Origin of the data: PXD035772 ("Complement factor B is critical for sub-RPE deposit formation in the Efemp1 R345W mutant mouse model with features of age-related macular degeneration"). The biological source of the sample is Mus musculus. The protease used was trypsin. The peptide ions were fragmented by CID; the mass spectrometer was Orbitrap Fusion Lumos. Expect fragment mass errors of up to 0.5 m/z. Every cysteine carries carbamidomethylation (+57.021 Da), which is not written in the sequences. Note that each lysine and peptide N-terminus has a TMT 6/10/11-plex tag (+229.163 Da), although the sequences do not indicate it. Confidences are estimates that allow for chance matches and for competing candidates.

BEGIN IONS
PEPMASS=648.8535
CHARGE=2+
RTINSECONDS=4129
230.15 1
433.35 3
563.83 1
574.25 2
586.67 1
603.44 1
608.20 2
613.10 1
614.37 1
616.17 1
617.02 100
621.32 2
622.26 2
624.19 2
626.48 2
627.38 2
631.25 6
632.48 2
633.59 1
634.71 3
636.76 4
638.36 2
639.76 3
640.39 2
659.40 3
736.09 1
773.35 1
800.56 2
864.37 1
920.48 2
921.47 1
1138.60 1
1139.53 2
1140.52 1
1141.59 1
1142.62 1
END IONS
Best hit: M(ox)FNPEGK (0.90)
PTMs: oxidation on M1
Calculated mass: 1295.6950 Da
Precursor error: -1.9 ppm
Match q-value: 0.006
From protein: General transcription factor 3C polypeptide 4 (Gtf3c4, Q8BMQ2)
Protein positions: 146-152
Neutral mass: 1295.692 Da
Ion assignments:
- 433.35: y2
- 621.32: b3-NH3
- 638.36: b3
- 639.76: parent-H2O²⁺
- 659.40: y4
- 864.37: b5